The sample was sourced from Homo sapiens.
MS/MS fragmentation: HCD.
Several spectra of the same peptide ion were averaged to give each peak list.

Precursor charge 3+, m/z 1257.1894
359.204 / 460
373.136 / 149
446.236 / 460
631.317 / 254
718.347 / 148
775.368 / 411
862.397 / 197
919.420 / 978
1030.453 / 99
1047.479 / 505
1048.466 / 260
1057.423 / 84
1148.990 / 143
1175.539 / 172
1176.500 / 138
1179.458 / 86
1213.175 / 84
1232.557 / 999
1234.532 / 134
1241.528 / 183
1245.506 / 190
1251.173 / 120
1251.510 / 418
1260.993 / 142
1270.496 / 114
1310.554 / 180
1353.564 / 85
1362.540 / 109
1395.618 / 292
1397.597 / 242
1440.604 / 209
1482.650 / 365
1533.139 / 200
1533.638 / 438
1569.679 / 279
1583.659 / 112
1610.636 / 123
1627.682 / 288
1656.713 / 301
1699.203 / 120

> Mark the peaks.
y3+ at 359.204, b3+ at 373.136, y4+ at 446.236, y6+ at 631.317, y7+ at 718.347, y8+ at 775.368, y9+ at 862.397, y10+ at 919.420, y11-NH3+ at 1030.453, y11+ at 1047.479, y11+ isotope at 1048.466, b22++ at 1057.423, y24++ at 1148.990, y12+ at 1175.539, b25-NH3++ at 1179.458, y13+ at 1232.557, y26++ at 1241.528, parent-H2O+++ at 1251.173, parent-NH3+++ at 1251.510, b26-NH3++ at 1260.993, b13-H2O+ at 1270.496, y28++ at 1353.564, y14+ at 1395.618, y30++ at 1440.604, y15+ at 1482.650, y32++ at 1533.139, y32++ isotope at 1533.638, y16+ at 1569.679, y33++ at 1583.659, b16+ at 1610.636, y17+ at 1656.713, y36++ at 1699.203

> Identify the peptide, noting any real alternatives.
1) DQEGSSTGQSSSHGQHGSGSSQSSSYGQQGSGSGQSPSR | 99%

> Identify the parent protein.
Hornerin (HRNR, Q86YZ3), residues 1794 to 1832.

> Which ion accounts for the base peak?
The peak at m/z 1232.557 is assigned to y13+, which represents the last 13 residues (GQQGSGSGQSPSR), charge 1+.

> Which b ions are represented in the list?
b3, b16 and b22.